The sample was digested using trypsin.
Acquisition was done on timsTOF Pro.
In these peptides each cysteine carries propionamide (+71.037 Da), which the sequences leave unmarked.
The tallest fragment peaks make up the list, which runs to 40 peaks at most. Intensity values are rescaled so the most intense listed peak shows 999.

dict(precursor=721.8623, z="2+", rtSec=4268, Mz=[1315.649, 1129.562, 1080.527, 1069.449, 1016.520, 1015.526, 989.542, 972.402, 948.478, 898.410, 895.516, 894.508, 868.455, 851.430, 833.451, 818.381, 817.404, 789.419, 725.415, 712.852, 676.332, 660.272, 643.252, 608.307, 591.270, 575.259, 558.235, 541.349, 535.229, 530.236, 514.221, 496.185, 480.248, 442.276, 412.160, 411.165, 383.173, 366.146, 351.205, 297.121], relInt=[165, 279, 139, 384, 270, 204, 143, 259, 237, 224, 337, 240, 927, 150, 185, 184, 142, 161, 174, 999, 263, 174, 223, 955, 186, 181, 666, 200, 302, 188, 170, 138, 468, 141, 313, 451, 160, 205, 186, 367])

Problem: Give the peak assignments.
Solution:
y3: 351.205
y4: 480.248
y5: 608.307
y7: 868.455
y8: 1015.526
y9: 1129.562
b5: 575.259
y5-NH3: 591.270
y7-NH3: 851.430
b3-NH3: 297.121
b4-NH3: 411.165
b5-NH3: 558.235
b7-H2O: 817.404
b7-NH3: 818.381
parent-H2O++: 712.852

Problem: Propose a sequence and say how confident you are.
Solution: QGQNFFLQEFGK
P(correct): 99%